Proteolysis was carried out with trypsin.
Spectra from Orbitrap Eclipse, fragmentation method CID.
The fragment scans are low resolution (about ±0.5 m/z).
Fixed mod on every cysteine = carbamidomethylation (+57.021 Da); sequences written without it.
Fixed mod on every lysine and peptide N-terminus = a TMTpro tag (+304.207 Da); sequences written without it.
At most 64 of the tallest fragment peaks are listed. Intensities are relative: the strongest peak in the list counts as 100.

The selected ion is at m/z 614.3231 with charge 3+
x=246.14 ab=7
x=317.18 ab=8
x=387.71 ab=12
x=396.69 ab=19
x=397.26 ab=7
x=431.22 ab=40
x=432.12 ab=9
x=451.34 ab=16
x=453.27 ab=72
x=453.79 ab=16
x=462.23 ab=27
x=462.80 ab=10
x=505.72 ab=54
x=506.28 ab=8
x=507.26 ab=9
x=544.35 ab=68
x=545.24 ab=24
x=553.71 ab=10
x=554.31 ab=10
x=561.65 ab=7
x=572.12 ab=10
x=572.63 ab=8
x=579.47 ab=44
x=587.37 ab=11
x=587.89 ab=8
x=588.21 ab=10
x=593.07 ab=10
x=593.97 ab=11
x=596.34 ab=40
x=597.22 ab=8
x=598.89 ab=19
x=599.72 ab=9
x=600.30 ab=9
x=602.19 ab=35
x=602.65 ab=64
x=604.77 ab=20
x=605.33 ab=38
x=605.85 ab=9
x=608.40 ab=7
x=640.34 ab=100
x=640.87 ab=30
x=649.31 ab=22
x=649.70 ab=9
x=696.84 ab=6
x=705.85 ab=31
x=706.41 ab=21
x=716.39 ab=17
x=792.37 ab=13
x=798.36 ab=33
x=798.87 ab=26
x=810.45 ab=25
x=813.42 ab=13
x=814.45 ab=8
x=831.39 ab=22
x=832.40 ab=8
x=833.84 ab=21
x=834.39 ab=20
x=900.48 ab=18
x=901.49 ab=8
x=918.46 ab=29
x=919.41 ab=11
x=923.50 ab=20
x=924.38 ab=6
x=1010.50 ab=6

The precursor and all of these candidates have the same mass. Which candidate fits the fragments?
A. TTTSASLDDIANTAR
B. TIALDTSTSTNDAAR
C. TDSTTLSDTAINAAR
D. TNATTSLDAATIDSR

Candidate C. Tally of matched b and y ions: 3 for A, 4 for B, 11 for C and 0 for D.

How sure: high, 99%
Fragment ions:
y2	246.14
y3	317.18
y4	431.22
y4 13C	432.12
b7++	505.72
y5	544.35
y5 13C	545.24
b8-H2O++	554.31
b9-H2O++	604.77
b10-H2O++	640.34
b10++	649.31
b11-H2O++	696.84
b11++	705.85
y7	716.39
b5-H2O	792.37
b13++	798.36
b5	810.45
y8-H2O	813.42
y8	831.39
y8 13C	832.40
b14++	833.84
y9-H2O	900.48
y9-H2O 13C	901.49
y9	918.46
y9 13C	919.41
b6	923.50
b6 13C	924.38
b7	1010.50